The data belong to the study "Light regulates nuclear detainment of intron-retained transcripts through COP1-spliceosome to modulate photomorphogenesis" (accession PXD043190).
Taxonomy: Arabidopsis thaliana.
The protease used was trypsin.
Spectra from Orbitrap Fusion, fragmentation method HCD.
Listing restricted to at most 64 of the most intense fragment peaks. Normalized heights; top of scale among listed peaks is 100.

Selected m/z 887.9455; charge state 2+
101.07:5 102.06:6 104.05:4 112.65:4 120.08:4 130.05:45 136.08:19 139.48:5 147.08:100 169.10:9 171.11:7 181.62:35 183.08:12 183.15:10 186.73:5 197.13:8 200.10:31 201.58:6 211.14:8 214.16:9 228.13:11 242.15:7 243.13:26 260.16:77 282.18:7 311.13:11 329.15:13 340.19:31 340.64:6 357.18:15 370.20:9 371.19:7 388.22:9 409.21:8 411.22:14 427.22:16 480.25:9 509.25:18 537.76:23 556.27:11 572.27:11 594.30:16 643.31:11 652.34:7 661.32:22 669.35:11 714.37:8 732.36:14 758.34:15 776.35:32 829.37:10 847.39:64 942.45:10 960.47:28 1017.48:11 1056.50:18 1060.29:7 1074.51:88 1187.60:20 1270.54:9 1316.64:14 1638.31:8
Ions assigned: 101.07 is immonium Q; 102.06 is immonium E; 130.05 is y1-NH3; 136.08 is immonium Y; 147.08 is y1; 169.10 is b2; 171.11 is int IG; 183.15 is int PL-CO; 200.10 is int AQ; 211.14 is int PL; 228.13 is int IGG; 242.15 is y2-H2O; 243.13 is y2-NH3; 260.16 is y2; 282.18 is b3; 340.19 is int PLE; 357.18 is int ADIG; 371.19 is y3-NH3; 388.22 is y3; 411.22 is b4; 427.22 is int PLES; 480.25 is b5-H2O; 643.31 is b6-H2O; 661.32 is b6; 732.36 is b7; 829.37 is b8-H2O; 847.39 is b8; 942.45 is b9-H2O; 960.47 is b9; 1017.48 is b10; 1056.50 is b11-H2O; 1074.51 is b11; 1187.60 is b12; 1316.64 is b13
Putative IDs: {"APLESYADIGGLEAQIQ": "99%"}
Elemental formula: C78H123N19O28
Monoisotopic mass: 1773.8785 Da
Precursor mass error: -1.2 ppm
Explained intensity: 71%
Backbone bonds with an ion: 14 of 16
Residues whose order the peaks leave open: A1-P2, S5-Y6